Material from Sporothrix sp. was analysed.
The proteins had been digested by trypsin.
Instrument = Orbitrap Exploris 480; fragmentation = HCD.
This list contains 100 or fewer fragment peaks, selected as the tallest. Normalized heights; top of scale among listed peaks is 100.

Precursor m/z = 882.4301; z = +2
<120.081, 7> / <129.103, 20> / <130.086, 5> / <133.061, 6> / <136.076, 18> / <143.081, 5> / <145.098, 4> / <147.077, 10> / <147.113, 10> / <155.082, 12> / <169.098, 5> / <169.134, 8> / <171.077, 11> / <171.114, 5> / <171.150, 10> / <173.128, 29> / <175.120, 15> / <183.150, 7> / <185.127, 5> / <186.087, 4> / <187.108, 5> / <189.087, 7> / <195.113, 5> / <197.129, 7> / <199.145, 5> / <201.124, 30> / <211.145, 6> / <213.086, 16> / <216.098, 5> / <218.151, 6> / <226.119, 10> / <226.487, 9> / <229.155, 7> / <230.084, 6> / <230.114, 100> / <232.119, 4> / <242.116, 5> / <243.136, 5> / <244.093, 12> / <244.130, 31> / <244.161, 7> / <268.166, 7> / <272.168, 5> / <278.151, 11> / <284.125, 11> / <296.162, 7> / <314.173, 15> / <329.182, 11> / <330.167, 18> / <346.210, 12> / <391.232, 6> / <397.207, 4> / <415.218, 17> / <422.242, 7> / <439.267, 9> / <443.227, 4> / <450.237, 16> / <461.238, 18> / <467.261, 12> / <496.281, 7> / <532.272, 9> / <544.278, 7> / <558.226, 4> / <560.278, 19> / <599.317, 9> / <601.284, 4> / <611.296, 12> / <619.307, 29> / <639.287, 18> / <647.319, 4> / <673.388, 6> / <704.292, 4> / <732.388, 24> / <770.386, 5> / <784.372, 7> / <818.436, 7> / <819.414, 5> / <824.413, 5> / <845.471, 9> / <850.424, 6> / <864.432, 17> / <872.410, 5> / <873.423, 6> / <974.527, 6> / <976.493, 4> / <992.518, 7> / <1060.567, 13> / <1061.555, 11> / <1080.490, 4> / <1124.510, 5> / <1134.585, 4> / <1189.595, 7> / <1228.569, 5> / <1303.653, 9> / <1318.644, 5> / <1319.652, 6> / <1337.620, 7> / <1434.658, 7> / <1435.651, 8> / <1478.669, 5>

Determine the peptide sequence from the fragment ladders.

Precursor at m/z 882.4301 and 2+, hence neutral mass 1762.846 Da.

Starting from water plus a proton (19.018), the y series reads from the C-terminus:
y1 147.113: +128.095 = K
y2 218.151: +71.038 = A
y(n) 346.210: +128.059 = a gap that fits Q, or A + G (order open)
y(n) 461.238: +115.028 = a mass that would fit D
y(n) 532.272: +71.034 = A
y(n) 619.307: +87.035 = S
y(n) 732.388: +113.081 = L/I
y(n) 845.471: +113.083 = L/I
y(n) 1060.567: +215.096 = a gap that fits N + T, or Q + S (order open)
y(n) 1189.595: +129.028 = E
y(n) 1303.653: +114.058 = N
Spacing between the final y ion and MH+: 460.20 = a gap of unknown composition

b ions: N-terminus first, starting mass one proton (1.007):
b2 201.124: +200.117 = a gap that fits L/I + S, or T + V (order open)
b3 330.167: +129.043 = E
b(n) 704.292: +374.125 = a gap of unknown composition

Joining the ladders at b 330.167 and y 1303.653: 131.04 = M

Combined: <200.117>EMNE<215.096>LLSA<115.028><128.059>AK. These steps give only the mass of each gap. Any L could be I.

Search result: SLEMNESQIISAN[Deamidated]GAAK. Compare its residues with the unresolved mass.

SL accounts for the 200.117 gap (calc. 200.116).
SQ accounts for the 215.096 gap (calc. 215.091).
N[Deamidated] accounts for the 115.028 gap (calc. 115.027).
GA accounts for the 128.059 gap (calc. 128.059).
Its calculated mass is 1762.841 Da, and the precursor gives 1762.846.

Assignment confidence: very strong
Peaks accounted for: b2 at 201.124; y7 at 619.307; a2 at 173.128; y8 at 732.388; y1-18 at 129.103; y5 at 461.238; b3 at 330.167; y11 at 1060.567; internal AN[Deamidated]G at 244.093; y4 at 346.210; y4-17 at 329.182; y1 at 147.113; y13 at 1303.653; y9 at 845.471; y6 at 532.272; y12 at 1189.595; y2 at 218.151; prec-18^2 at 873.423; y1-17 at 130.086; b5-17 at 558.226; b6 at 704.292